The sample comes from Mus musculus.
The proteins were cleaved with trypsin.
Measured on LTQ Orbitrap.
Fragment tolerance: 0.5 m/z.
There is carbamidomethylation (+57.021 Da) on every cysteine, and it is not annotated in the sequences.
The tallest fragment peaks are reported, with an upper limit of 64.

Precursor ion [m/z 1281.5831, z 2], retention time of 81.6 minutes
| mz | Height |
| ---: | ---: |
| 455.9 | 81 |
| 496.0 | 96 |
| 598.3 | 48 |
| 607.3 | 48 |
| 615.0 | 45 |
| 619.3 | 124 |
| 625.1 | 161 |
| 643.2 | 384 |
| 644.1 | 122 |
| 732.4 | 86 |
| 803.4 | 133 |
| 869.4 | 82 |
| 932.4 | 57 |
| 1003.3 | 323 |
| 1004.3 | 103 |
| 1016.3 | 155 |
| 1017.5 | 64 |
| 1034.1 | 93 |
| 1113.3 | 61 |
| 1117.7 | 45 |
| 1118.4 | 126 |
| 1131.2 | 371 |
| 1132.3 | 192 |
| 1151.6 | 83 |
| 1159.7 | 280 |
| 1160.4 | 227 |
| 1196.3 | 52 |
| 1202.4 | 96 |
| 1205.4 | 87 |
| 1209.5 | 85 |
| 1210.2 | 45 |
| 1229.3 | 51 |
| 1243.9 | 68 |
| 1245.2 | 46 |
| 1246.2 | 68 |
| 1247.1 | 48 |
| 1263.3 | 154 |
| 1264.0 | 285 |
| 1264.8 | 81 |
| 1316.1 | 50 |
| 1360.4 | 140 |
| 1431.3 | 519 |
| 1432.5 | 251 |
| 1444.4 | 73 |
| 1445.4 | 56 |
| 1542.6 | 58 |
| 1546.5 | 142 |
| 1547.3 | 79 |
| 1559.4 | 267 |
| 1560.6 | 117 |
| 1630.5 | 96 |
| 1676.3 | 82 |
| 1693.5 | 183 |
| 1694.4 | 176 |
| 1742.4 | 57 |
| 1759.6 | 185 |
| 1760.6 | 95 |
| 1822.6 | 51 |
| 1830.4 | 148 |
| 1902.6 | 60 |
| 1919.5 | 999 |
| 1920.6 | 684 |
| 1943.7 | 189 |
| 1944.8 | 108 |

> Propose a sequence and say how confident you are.
GSVHDFPEFDANQDAEALYTAMK(+6.02) - very high

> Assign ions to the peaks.
y4 = 455.9 | b5 = 496.0 | a6 = 615.0 | y5 = 619.3 | b6-H2O = 625.1 | b6 = 643.2 | b6+i = 644.1 | y6 = 732.4 | y7 = 803.4 | b8 = 869.4 | y8 = 932.4 | y9 = 1003.3 | y9+i = 1004.3 | b9 = 1016.3 | b9+i = 1017.5 | y18(2+) = 1034.1 | b10-H2O = 1113.3 | y10 = 1118.4 | b10 = 1131.2 | b10+i = 1132.3 | y20(2+) = 1159.7 | b11 = 1202.4 | b22(2+) = 1205.4 | y21(2+) = 1209.5 | y11-NH3 = 1229.3 | y22-H2O(2+) = 1243.9 | y12 = 1360.4 | y13 = 1431.3 | y13+i = 1432.5 | b13 = 1444.4 | b13+i = 1445.4 | b14-NH3 = 1542.6 | y14 = 1546.5 | y14+i = 1547.3 | b14 = 1559.4 | b14+i = 1560.6 | b15 = 1630.5 | y15 = 1693.5 | y15+i = 1694.4 | b16-NH3 = 1742.4 | b16 = 1759.6 | b16+i = 1760.6 | y16 = 1822.6 | b17 = 1830.4 | y17-NH3 = 1902.6 | y17 = 1919.5 | y17+i = 1920.6 | b18 = 1943.7 | b18+i = 1944.8

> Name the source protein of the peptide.
Annexin A6 (Anxa6, P14824), residues 12 to 34 (other genes whose proteins hold it: 1).

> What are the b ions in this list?
b5, b6, b8, b9, b10, b11, b13, b14, b15, b16, b17, b18 and b22.

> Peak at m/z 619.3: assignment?
m/z 619.3 is y5: the last 5 residues (YTAMK), charge 1+.

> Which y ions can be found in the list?
y4, y5, y6, y7, y8, y9, y10, y12, y13, y14, y15, y16, y17, y18, y20 and y21.